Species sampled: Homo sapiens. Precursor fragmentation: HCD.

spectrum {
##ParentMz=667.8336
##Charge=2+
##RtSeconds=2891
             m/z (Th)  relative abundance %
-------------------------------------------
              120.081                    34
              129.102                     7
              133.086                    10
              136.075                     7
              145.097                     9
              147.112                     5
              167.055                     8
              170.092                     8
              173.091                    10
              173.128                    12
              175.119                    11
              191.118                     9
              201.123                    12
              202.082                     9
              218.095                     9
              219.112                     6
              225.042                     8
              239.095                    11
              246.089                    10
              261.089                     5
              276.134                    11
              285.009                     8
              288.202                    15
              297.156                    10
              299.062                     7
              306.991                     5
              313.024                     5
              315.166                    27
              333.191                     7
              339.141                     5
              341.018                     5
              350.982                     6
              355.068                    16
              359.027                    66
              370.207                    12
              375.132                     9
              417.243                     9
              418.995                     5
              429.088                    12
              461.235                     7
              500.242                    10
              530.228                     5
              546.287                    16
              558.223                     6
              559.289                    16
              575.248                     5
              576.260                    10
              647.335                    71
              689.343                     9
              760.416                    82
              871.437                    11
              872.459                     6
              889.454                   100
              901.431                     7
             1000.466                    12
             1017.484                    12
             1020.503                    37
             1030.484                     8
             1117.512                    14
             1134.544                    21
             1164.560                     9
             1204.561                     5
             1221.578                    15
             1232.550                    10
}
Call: LSNMEITEELR
Probability: 99%
Modified residues: none
Molecular formula: C55H95N15O21S
Bond coverage: 10 of 10
Protein match: Gem-associated protein 8 (GEMIN8, Q9NWZ8)
Residues: 134-144
Taxon: Homo sapiens
Observed mass: 1333.653 Da
Order taken from the database: none
Marked peaks: 173.13: a_2; 175.12: y_1; 201.12: b_2; 202.08: int(SN); 218.10: int(NM-CO); 246.09: int(NM); 261.09: int(ME); 288.20: y_2; 297.16: b_3-H2O; 315.17: b_3; 375.13: int(NME); 417.24: y_3; 546.29: y_4; 558.22: b_5-NH3; 575.25: b_5; 647.34: y_5; 760.42: y_6; 889.45: y_7; 1020.50: y_8; 1117.51: y_9-NH3; 1134.54: y_9; 1221.58: y_10